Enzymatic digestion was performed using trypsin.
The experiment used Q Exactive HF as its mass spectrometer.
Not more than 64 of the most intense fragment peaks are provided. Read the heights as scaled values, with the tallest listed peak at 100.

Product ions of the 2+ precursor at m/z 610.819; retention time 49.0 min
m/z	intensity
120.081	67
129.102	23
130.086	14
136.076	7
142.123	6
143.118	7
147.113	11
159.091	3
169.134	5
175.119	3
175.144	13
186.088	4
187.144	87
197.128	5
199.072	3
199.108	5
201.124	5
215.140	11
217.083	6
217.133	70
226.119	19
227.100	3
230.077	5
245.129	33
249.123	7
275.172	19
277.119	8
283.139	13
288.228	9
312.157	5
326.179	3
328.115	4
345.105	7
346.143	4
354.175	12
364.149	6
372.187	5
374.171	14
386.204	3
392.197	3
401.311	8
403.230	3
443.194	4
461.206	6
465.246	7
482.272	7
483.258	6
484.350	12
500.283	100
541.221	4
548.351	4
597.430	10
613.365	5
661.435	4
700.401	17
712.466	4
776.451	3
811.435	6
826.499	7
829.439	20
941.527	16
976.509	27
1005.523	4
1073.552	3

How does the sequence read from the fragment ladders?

Precursor neutral mass is 1219.623 Da (m/z 610.819, charge state 2+).

y ladder, starting at 19.018 for water plus a proton, read from the C-terminus:
y1 147.113: +128.095 = K
y 275.172: +128.059 = possibly Q, or A + G
y 403.230: +128.058 = Q
y 500.283: +97.053 = P
y 613.365: +113.082 = L/I
y 700.401: +87.036 = S
y 829.439: +129.038 = E
y 976.509: +147.070 = F
y 1073.552: +97.043 = P
Difference between MH+ and the last y ion: 147.08 = F

From a start of one proton (1.007), the b ions read from the N-terminal end:
b2 245.129: +244.122 = possibly F + P, or L/I + M
b3 392.197: +147.068 = F

The steps fix FPFESLPQ{128.059}K, where a mass stands for residues that they leave open. L is written for L/I.

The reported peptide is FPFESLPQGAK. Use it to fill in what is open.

128.059 Da is GA, whose residues add up to 128.059.
The whole peptide comes to 1219.624 Da, against 1219.623 measured.

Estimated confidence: 99%
Marked peaks: immonium F = 120.081 | y1-H2O = 129.102 | y1-NH3 = 130.086 | y1 = 147.113 | int QG = 186.088 | int ES-H2O = 199.072 | y2-NH3 = 201.124 | int ES = 217.083 | a2 = 217.133 | int PQ = 226.119 | b2 = 245.129 | int FE-CO = 249.123 | y3 = 275.172 | int FE = 277.119 | int PQG = 283.139 | int PQGA = 354.175 | int FES = 364.149 | int PFE = 374.171 | y4-NH3 = 386.204 | b3 = 392.197 | y4 = 403.230 | int PFES = 461.206 | y5-NH3 = 483.258 | y5 = 500.283 | y6 = 613.365 | y7 = 700.401 | y8-H2O = 811.435 | y8 = 829.439 | y9 = 976.509 | y10 = 1073.552